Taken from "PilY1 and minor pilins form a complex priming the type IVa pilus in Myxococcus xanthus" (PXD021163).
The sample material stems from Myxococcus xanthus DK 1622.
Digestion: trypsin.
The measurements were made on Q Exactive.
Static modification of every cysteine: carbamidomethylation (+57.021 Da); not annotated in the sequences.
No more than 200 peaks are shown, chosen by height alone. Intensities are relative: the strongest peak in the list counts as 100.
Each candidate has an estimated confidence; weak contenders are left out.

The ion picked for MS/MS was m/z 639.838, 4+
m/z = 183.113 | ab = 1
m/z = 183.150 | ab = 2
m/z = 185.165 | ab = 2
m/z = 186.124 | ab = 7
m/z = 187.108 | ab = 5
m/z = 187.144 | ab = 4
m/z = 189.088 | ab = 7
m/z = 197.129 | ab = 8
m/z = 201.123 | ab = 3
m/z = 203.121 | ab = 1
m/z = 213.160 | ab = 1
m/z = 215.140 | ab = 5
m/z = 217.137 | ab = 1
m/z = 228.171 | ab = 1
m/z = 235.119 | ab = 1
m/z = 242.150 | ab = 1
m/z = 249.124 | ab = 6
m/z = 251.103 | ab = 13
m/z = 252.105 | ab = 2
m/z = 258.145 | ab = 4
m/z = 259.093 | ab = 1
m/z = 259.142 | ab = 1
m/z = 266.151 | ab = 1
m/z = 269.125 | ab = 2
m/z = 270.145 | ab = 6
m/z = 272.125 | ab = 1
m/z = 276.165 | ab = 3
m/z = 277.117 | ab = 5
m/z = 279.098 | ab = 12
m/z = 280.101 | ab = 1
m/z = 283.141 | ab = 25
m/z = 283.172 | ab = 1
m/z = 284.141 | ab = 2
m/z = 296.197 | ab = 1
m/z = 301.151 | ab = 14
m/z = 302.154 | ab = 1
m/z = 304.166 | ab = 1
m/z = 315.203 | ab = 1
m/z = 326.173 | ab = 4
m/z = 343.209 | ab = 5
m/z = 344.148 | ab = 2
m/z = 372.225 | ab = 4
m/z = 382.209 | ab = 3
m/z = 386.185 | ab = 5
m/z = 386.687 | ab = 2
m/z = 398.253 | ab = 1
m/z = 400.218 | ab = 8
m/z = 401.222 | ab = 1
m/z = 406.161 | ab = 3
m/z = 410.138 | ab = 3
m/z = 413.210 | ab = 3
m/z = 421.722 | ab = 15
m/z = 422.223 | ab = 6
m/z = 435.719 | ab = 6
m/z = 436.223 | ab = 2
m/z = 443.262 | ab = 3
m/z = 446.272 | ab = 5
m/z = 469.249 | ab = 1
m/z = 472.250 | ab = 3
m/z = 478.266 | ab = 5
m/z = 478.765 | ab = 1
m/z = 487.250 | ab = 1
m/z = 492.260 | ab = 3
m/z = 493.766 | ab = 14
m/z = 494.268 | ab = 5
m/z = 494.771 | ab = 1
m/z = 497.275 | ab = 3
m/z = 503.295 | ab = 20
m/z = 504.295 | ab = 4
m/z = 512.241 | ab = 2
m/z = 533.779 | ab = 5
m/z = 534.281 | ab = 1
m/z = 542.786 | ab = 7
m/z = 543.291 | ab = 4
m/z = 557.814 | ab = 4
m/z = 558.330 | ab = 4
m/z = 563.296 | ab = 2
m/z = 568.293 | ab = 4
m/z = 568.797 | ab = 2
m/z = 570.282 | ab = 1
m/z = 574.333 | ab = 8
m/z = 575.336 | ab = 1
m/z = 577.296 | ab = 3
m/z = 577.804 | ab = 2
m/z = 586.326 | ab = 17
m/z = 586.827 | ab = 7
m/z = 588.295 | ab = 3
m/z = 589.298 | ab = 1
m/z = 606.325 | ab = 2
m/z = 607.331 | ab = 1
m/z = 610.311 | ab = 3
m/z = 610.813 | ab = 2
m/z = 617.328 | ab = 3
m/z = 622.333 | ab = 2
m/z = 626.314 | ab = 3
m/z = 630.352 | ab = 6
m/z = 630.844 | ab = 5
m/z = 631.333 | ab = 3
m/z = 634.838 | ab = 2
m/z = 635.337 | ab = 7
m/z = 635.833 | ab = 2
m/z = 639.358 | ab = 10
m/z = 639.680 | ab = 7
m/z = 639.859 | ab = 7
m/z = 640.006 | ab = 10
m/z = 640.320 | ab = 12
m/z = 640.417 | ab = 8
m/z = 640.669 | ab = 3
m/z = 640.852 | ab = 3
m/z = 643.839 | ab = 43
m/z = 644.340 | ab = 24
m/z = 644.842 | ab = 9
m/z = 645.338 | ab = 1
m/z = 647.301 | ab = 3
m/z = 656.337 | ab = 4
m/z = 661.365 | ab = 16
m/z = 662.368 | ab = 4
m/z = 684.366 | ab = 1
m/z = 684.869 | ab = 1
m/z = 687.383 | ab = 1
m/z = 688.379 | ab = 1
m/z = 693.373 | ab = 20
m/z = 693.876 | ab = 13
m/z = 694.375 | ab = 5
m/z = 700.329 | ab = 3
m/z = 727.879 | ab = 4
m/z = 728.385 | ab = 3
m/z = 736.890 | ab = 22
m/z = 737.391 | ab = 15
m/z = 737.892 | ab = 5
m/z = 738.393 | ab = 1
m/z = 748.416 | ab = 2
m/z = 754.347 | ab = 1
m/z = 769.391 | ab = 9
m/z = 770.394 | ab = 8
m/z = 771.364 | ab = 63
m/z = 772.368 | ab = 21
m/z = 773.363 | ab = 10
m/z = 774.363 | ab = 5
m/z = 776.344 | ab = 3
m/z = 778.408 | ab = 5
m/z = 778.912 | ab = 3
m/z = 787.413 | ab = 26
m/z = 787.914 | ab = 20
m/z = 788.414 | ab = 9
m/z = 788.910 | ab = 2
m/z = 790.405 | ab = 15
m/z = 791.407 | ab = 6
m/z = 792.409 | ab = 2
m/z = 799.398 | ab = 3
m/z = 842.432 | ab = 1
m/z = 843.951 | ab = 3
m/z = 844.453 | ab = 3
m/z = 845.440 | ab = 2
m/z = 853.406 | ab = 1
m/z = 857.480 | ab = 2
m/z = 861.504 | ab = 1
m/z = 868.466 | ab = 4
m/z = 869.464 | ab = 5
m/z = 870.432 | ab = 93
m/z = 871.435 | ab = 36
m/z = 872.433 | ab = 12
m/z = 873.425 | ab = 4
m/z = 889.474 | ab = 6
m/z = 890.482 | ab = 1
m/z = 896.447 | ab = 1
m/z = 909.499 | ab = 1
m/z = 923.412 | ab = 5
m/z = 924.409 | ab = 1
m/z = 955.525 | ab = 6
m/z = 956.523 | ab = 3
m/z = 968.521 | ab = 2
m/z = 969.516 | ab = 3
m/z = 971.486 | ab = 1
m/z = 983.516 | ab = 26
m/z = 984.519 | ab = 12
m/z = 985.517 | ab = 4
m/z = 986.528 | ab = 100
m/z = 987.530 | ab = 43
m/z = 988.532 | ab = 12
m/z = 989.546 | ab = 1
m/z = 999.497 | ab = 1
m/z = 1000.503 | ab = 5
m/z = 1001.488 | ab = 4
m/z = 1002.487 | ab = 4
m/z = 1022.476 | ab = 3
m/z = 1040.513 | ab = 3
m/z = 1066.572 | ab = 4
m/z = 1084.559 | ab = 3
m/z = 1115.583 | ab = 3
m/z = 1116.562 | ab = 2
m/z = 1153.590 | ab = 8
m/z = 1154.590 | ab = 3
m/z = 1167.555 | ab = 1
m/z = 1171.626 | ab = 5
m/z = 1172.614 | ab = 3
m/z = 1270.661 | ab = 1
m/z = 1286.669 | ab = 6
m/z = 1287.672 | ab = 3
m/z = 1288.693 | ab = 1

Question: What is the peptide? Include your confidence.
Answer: AGLREEDVITSVN[Deamidated]GKPVESAGGLTR
Match probability: 0.99

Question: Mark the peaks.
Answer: 276.165 y2, 446.272 y4, 503.295 y5, 574.333 y6, 661.365 y7, 790.405 y8, 889.474 y9, 986.528 y10, 493.766 y10^2+, 557.814 y11^2+, 586.326 y12^2+, 1286.669 y13, 643.839 y13^2+, 693.373 y14^2+, 736.890 y15^2+, 787.413 y16^2+, 843.951 y17^2+, 242.150 b3, 398.253 b4, 656.337 b6, 771.364 b7, 386.185 b7^2+, 870.432 b8, 435.719 b8^2+, 983.516 b9, 492.260 b9^2+, 1084.559 b10, 542.786 b10^2+, 1270.661 b12, 259.142 y2-NH3, 372.225 y3-NH3, 186.124 y3-H2O^2+, 968.521 y10-H2O, 634.838 y13-H2O^2+, 684.366 y14-H2O^2+, 727.879 y15-H2O^2+, 778.408 y16-H2O^2+, 853.406 b8-NH3, 533.779 b10-H2O^2+, 1153.590 b11-H2O, 577.296 b11-H2O^2+, 842.432 a8, 955.525 a9, 635.337 precursor-H2O^4+, 185.165 VI-CO internal, 187.108 SV internal, 187.144 IT-CO internal, 189.088 TS internal, 197.129 PV internal, 213.160 VI internal, 215.140 IT internal, 259.093 EE internal, 272.125 VN[Deamidated]G internal, 301.151 N[Deamidated]GK internal, 326.173 PVE internal, 344.148 EDV internal, 400.218 VN[Deamidated]GK internal, 302.154 N[Deamidated]GK internal M+1, 386.687 b7^2+ M+1, 401.222 VN[Deamidated]GK internal M+1, 436.223 b8^2+ M+1, 494.268 y10^2+ M+1, 494.771 y10^2+ M+2, 504.295 y5 M+1, 534.281 b10-H2O^2+ M+1, 543.291 b10^2+ M+1, 575.336 y6 M+1, 586.827 y12^2+ M+1, 644.340 y13^2+ M+1, 644.842 y13^2+ M+2, 645.338 y13^2+ M+3, 662.368 y7 M+1, 684.869 y14-H2O^2+ M+1, 693.876 y14^2+ M+1, 694.375 y14^2+ M+2, 728.385 y15-H2O^2+ M+1, 737.391 y15^2+ M+1, 737.892 y15^2+ M+2, 738.393 y15^2+ M+3, 772.368 b7 M+1, 778.912 y16-H2O^2+ M+1, 787.914 y16^2+ M+1, 788.414 y16^2+ M+2, 788.910 y16^2+ M+3, 791.407 y8 M+1, 792.409 y8 M+2, 844.453 y17^2+ M+1, 871.435 b8 M+1, 872.433 b8 M+2, 890.482 y9 M+1, 956.523 a9 M+1, 969.516 y10-H2O M+1, 984.519 b9 M+1, 985.517 b9 M+2, 987.530 y10 M+1, 988.532 y10 M+2, 1154.590 b11-H2O M+1, 1287.672 y13 M+1

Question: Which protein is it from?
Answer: Protease DO family protein (MXAN_0934, Q1DDS8), residues 340 to 364.

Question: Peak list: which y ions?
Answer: y2, y4, y5, y6, y7, y8, y9, y10, y11, y12, y13, y14, y15, y16 and y17.

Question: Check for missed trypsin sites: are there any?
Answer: 1, namely after R4.

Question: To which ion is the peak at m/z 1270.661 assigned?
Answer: For m/z 1270.661, the assignment is b12: the first 12 residues (AGLREEDVITSV), charge 1+.